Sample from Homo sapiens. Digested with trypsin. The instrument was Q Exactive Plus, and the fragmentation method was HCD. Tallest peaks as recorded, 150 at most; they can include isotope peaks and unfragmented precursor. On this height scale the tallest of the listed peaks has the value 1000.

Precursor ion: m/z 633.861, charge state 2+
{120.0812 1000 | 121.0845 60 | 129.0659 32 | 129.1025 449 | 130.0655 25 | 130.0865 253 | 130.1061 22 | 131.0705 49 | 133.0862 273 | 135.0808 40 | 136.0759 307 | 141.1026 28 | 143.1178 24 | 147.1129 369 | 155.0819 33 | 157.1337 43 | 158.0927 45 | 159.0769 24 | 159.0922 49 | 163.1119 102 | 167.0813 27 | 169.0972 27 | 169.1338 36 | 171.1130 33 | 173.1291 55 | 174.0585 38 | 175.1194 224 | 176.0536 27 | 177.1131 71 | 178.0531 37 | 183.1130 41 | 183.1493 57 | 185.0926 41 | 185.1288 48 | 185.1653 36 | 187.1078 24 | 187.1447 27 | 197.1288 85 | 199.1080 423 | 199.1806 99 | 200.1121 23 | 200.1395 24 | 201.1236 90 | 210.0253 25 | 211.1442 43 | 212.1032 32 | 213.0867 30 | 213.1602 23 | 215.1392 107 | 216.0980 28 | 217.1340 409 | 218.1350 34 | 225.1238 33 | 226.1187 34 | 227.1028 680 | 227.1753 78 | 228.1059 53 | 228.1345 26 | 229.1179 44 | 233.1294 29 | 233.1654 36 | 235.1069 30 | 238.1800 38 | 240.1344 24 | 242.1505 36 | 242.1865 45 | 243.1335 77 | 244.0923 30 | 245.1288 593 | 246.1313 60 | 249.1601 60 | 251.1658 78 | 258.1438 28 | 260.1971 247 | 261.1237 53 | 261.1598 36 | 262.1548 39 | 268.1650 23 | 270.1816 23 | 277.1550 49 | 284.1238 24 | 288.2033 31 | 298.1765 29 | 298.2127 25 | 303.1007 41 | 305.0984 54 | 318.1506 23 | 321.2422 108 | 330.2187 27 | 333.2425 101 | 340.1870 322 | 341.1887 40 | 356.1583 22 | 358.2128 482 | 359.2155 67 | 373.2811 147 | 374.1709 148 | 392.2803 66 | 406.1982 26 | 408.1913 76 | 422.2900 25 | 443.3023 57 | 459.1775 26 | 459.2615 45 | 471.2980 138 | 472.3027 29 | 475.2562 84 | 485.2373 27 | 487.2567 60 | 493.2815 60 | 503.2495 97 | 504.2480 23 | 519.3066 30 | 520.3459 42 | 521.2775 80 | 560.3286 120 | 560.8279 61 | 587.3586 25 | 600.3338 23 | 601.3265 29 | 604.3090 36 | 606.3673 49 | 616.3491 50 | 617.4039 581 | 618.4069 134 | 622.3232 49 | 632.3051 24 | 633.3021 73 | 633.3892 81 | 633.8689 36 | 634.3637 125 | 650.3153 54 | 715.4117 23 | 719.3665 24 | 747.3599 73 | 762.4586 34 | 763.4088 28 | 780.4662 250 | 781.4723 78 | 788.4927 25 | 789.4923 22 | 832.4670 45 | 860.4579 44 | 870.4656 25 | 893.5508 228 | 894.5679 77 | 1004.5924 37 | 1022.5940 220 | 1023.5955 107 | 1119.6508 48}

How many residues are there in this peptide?
It has 10 residues.

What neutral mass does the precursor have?
Applying (m/z − 1.00728) × 2 yields 1265.707 Da.

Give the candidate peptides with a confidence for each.
FPELYPFLLK
Certainty: 0.99

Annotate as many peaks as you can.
{"120.0812": "immonium F", "121.0845": "immonium F M+1", "129.1025": "y(1)-H2O", "130.0865": "y(1)-NH3", "130.1061": "y(1)-H2O M+1", "136.0759": "immonium Y", "147.1129": "y(1)", "199.1080": "internal PE-CO", "199.1806": "internal LL-CO", "200.1121": "internal PE-CO M+1", "215.1392": "internal EL-CO", "217.1340": "a(2)", "218.1350": "a(2) M+1", "225.1238": "internal EL-H2O", "227.1028": "internal PE", "227.1753": "internal LL", "228.1059": "internal PE M+1", "233.1294": "internal YP-CO", "233.1654": "internal FL-CO", "242.1865": "y(2)-H2O", "243.1335": "internal EL", "245.1288": "b(2)", "246.1313": "b(2) M+1", "249.1601": "internal LY-CO", "260.1971": "y(2)", "261.1237": "internal YP", "261.1598": "internal FL", "277.1550": "internal LY", "340.1870": "internal PEL", "341.1887": "internal PEL M+1", "356.1583": "b(3)-H2O", "358.2128": "internal PFL", "359.2155": "internal PFL M+1", "373.2811": "y(3)", "374.1709": "b(3)", "406.1982": "internal ELY", "408.1913": "internal YPF", "459.2615": "a(4)", "471.2980": "internal PFLL", "472.3027": "internal PFLL M+1", "487.2567": "b(4)", "503.2495": "internal PELY", "504.2480": "internal PELY M+1", "520.3459": "y(4)", "521.2775": "internal LYPF", "560.3286": "y(9)++", "560.8279": "y(9)++ M+1", "617.4039": "y(5)", "618.4069": "y(5) M+1", "622.3232": "a(5)", "650.3153": "b(5)", "780.4662": "y(6)", "781.4723": "y(6) M+1", "893.5508": "y(7)", "1004.5924": "y(8)-H2O", "1022.5940": "y(8)", "1023.5955": "y(8) M+1", "1119.6508": "y(9)"}

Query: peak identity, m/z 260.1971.
mz=260.1971; ion=y(2); description=the last 2 residues (LK), charge 1+

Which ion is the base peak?
Assignment for m/z 120.0812: immonium F, i.e. the immonium ion of phenylalanine.

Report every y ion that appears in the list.
y1, y2, y3, y4, y5, y6, y7, y8 and y9.

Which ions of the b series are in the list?
b2, b3, b4 and b5.